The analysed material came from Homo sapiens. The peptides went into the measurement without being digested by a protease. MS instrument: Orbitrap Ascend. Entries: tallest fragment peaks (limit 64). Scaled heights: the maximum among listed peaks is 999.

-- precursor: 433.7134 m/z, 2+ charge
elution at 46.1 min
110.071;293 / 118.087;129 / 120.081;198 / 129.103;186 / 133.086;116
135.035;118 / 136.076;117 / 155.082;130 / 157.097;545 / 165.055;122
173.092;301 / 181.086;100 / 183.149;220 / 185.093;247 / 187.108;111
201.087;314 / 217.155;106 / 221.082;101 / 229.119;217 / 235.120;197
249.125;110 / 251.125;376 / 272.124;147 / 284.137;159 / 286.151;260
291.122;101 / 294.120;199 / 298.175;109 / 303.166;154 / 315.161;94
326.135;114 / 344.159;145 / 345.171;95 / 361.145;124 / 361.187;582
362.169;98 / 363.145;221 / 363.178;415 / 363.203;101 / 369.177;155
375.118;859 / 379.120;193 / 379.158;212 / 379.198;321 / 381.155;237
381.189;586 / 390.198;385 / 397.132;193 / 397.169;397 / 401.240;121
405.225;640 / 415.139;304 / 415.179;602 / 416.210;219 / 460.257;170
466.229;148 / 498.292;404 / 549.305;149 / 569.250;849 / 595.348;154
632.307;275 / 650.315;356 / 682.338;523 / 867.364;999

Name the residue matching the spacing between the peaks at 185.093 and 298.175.
The gap comes to 113.082. The residue that fits is leucine or isoleucine (L/I), residue mass 113.084.

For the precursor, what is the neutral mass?
The neutral mass is 865.412 Da, from (m/z − 1.00728) × 2.

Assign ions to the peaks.
110.071 → imm(H)
157.097 → a_2
185.093 → b_2
284.137 → y_3
298.175 → b_3
363.178 → y_4-H2O
381.189 → y_4
390.198 → y_8++
569.250 → y_6
682.338 → y_7

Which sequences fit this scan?
SPLGMPHGA (0.99)
Apparently also in the isolation window: AEAPPPSVV [z=2] - y_1 118.087, b_2 201.087, y_2 217.155, b_3 272.124, b_4 369.177, y_4 401.240, b_5 466.229, y_5 498.292, y_6 595.348, b_7 650.315